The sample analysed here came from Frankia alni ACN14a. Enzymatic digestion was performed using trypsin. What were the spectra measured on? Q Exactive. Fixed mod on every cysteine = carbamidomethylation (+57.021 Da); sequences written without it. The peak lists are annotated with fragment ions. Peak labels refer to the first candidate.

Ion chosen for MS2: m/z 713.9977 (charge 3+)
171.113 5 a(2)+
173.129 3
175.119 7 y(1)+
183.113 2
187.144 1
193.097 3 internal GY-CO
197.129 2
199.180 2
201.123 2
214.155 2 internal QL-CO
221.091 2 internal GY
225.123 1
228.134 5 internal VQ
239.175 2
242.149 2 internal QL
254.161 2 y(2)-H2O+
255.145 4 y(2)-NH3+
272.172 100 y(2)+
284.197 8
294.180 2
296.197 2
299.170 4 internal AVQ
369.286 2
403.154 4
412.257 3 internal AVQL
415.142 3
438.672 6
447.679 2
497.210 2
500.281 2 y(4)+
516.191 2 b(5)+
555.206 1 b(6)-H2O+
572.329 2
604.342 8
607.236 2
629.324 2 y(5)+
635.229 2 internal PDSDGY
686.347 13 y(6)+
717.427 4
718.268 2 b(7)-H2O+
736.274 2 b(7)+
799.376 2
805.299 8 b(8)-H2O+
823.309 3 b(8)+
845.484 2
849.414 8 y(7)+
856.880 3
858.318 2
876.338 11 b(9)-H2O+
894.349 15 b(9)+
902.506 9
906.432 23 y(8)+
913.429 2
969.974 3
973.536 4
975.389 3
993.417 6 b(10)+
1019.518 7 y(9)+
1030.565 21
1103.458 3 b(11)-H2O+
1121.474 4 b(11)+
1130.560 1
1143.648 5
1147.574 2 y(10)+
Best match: TPDSDGYSAVQLGYGEIDPR (99%)
Modifications: none | Share of listed intensity explained: 68% | Bond coverage: 13 of 19 | Protein match: Large ribosomal subunit protein uL3 (rplC, Q0RRS1) | Order not shown by the fragments: T1-D5, G6-Y7, I17-D18